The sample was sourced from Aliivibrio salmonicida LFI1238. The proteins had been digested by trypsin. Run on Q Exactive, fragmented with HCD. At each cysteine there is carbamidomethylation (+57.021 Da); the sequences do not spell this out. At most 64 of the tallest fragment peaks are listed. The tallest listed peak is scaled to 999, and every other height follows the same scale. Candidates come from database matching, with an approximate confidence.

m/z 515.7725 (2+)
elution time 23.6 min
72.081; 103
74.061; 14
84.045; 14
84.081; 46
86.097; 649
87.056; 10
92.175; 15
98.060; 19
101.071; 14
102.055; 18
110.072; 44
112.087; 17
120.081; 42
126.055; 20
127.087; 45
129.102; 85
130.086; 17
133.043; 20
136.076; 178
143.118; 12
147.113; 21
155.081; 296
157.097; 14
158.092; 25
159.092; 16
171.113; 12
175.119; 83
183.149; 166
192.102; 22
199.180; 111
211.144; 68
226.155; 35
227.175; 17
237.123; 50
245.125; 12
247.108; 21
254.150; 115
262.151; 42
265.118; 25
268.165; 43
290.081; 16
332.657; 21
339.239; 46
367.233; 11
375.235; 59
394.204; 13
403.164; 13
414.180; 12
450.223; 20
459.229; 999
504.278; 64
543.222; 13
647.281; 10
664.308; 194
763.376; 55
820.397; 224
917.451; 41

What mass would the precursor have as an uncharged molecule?
It comes to 1029.530 Da, via (m/z − 1.00728) × 2.

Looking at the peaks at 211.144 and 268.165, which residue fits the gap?
The step is 57.021; glycine (G) has residue mass 57.021 and matches it.

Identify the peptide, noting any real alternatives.
1. LPGVCELSR	high

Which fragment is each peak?
175.119: y1, 262.151: y2, 375.235: y3, 504.278: y4, 664.308: y5, 332.657: y5^2, 763.376: y6, 820.397: y7, 917.451: y8, 459.229: y8^2, 211.144: b2, 268.165: b3, 367.233: b4, 158.092: y1-NH3, 245.125: y2-NH3, 647.281: y5-NH3, 450.223: y8-H2O^2, 183.149: a2, 339.239: a4, 127.087: int(PG-CO), 129.102: int(GV-CO), 155.081: int(PG), 157.097: int(GV), 254.150: int(PGV), 290.081: int(CE), 403.164: int(CEL), 414.180: int(PGVC), 543.222: int(PGVCE), 72.081: imm(V), 84.045: imm(E-H2O), 86.097: imm(L/I), 102.055: imm(E), 112.087: imm(R-NH3), 133.043: imm(C(cam))

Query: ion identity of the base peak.
What appears at m/z 459.229 is y8^2, namely the last 8 residues (PGVCELSR), charge 2+.